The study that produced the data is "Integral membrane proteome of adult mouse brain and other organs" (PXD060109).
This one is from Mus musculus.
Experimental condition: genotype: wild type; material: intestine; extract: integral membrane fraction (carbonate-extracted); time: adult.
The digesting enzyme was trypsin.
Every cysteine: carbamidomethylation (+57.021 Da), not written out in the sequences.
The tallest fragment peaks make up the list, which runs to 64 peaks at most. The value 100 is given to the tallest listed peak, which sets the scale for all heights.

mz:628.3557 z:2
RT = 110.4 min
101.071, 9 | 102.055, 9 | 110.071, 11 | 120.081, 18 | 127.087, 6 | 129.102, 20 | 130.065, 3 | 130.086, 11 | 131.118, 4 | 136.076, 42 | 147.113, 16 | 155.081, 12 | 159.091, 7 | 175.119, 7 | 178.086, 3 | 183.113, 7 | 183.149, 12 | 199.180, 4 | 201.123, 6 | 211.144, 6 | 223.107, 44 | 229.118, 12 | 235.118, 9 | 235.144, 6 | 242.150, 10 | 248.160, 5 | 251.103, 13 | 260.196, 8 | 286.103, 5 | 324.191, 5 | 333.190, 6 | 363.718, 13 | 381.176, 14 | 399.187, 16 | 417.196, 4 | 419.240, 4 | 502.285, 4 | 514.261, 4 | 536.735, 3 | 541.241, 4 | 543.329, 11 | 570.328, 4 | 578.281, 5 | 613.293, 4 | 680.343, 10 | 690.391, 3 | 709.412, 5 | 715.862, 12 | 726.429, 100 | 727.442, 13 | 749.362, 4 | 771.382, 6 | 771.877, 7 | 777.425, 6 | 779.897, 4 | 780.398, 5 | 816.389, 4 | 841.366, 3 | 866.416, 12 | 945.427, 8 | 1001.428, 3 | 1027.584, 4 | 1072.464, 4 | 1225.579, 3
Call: LDSTIPPLPFR (prob. 99%)
Modified residues: none
Chemical formula: C59H94N14O16
Theoretical neutral mass: 1254.6972 Da
Precursor mass error: -0.3 ppm
Matched intensity: 29%
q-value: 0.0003
Source protein: Fatty-acid amide hydrolase 1 (Faah, O08914)
Protein positions: 305-315
Protein's organism: Mus musculus
Measured neutral mass: 1254.697 Da
Order not shown by the fragments: L1-D2, S3-T4, P6-L8, P9-F10
Fragment ions:
120.081,imm(F)
175.119,y1
201.123,a2
229.118,b2
363.718,y6^2
399.187,b4-H2O
417.196,b4
419.240,y3
726.429,y6
1027.584,y9